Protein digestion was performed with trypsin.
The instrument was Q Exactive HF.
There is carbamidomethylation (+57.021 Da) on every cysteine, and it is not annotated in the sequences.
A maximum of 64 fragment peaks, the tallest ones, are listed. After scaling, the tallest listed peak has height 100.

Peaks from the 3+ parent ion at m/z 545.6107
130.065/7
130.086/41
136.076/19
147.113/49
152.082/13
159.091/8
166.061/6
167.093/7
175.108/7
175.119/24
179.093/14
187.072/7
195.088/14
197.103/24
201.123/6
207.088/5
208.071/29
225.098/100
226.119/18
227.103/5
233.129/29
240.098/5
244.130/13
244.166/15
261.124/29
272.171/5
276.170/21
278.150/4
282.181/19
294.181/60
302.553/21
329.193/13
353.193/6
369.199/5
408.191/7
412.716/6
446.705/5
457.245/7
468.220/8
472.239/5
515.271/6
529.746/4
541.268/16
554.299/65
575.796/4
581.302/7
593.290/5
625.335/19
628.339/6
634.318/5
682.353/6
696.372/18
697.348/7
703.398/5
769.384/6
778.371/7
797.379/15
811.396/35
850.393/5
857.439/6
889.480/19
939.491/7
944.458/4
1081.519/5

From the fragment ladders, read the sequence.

The precursor's neutral mass is 1633.810 Da, given m/z 545.6107 and charge 3+.

The y-ion series, read from the C-terminus, with a start of 19.018 (water plus a proton):
y1 147.113: +128.095 = K
y2 294.181: +147.068 = F
y3 457.245: +163.064 = Y
y4 554.299: +97.054 = P
y5 625.335: +71.036 = A
y6 696.372: +71.037 = A
y7 811.396: +115.024 = D
y8 939.491: +128.095 = K
Intact peptide (MH+) less the final y ion: 695.33 = a gap (residues unknown)

b ladder, read from the N-terminal end, beginning with a proton (1.007):
b2 225.098: +224.091 = a gap that may be H + S (this step gives no order)
b3 353.193: +128.095 = K
b4 468.220: +115.027 = D
b5 581.302: +113.082 = L/I
b? 1081.519: +500.217 = a gap (residues unknown)

Given the precursor mass, the b ion at 581.302 and the y ion at 939.491 break bonds that are 115.03 apart: D

Result: [224.091]KDLDKDAAPYFK, incomplete where a mass is shown. Leu and Ile weigh the same, so both are written L.

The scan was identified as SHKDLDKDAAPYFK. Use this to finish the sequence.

SH accounts for the 224.091 gap (calc. 224.091).
The peptide's calculated mass is 1633.810 Da.

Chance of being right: 99%
Peak identities: 130.086 y1-NH3; 136.076 imm Y; 147.113 y1; 187.072 internal-DA; 197.103 a2; 207.088 b2-H2O; 225.098 b2; 233.129 internal-PY-CO; 244.130 internal-KD; 261.124 internal-PY; 276.170 y2-H2O; 294.181 y2; 353.193 b3; 408.191 internal-PYF; 412.716 b7++; 457.245 y3; 468.220 b4; 472.239 internal-KDLD; 541.268 b10++; 554.299 y4; 575.796 y10-NH3++; 581.302 b5; 625.335 y5; 696.372 y6; 697.348 y12-NH3++; 811.396 y7; 939.491 y8; 1081.519 b10